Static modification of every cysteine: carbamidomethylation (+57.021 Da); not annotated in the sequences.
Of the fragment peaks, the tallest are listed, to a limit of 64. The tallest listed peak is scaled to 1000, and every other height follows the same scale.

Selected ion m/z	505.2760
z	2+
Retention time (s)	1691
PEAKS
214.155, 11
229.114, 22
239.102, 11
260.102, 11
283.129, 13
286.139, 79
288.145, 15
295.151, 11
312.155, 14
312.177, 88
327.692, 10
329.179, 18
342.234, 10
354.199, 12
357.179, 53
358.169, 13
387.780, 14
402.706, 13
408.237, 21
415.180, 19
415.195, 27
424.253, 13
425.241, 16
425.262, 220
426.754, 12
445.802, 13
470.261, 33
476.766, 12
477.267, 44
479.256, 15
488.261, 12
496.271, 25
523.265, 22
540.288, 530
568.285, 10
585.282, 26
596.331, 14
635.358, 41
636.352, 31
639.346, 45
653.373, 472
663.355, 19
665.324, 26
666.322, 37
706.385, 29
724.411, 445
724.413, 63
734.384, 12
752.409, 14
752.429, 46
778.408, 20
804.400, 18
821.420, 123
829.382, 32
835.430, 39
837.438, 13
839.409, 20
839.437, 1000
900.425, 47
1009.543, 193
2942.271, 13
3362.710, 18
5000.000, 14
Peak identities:
y2	312.177
y3	425.262
y4	540.288
y5	653.373
y6	724.411
y7	839.437
y8^2	476.766
b3	286.139
b4	357.179
b5	470.261
b6	585.282
b8	835.430
y2-NH3	295.151
y3-NH3	408.237
y4-NH3	523.265
y5-H2O	635.358
y5-NH3	636.352
y6-NH3^2	354.199
y7-H2O	821.420
a4	329.179
precursor-H2O^2	496.271
precursor	1009.543
internal-DALD	415.180
Best candidate: GLDALDLHR
Chance of being right: 0.99
PTMs: none; Formula: C43H72N14O14; Precursor mass error: +2.2 ppm; Matched intensity: 81%; Bonds covered: 8 of 8; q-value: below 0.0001; Neutral mass: 1008.537 Da; Residues the ladder does not order: none

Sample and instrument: The sample under study is from Caulobacter vibrioides NA1000. Sample details: strain: NA1000; medium: PYE. enzyme=trypsin. Which instrument? timsTOF Pro.